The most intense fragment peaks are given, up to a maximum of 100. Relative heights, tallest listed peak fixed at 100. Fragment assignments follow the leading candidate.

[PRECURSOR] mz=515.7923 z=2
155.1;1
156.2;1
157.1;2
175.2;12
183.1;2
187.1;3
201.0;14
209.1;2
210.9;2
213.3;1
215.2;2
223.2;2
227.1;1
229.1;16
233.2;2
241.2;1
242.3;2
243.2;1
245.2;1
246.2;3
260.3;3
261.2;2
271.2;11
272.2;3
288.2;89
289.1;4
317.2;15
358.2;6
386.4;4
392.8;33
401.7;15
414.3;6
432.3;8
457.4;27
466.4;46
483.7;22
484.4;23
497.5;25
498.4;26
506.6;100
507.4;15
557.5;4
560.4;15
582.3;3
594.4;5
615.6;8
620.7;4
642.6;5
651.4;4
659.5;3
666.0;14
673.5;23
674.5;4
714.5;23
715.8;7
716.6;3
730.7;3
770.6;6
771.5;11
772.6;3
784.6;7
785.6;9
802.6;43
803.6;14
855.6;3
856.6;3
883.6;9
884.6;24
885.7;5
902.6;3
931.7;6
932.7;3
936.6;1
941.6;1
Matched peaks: a2 (201.0) | b2 (229.1) | y2 (246.2) | y3 (317.2) | b3 (358.2) | y7++ (401.7) | y4-H2O (414.3) | y4 (432.3) | y8-H2O++ (457.4) | y8++ (466.4) | prec-H2O++ (506.6) | y5 (560.4) | b5-NH3 (582.3) | y6 (673.5) | y6 isotope (674.5) | b6 (714.5) | y7-H2O (784.6) | b7 (785.6) | y7 (802.6) | y7 isotope (803.6) | b8 (884.6) | b8 isotope (885.7) | y8 (931.7) | y8 isotope (932.7)
Ranking:
1. VEELKDAVK, probability 99%
Elemental formula: C45H79N11O16
Theoretical neutral mass: 1029.5706 Da
Intensity explained: 52%
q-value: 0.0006
From protein: S-adenosylmethionine synthase (metK, A6QHX0)
Residues: 389-397
Organism: Staphylococcus aureus
Order not fixed by the main ion series: none

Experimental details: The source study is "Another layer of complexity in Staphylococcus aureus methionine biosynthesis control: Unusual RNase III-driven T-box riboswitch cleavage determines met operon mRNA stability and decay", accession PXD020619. Origin (species): Staphylococcus aureus subsp. aureus str. Newman. Sample conditions: strain: Newman; material: cells; medium: chemically defined medium without methionine; treatment: methionine addition after methionine deprivation; dose: 10 mM methionine. Protease for the digest: trypsin. The fragment scans are low resolution (about ±0.5 m/z).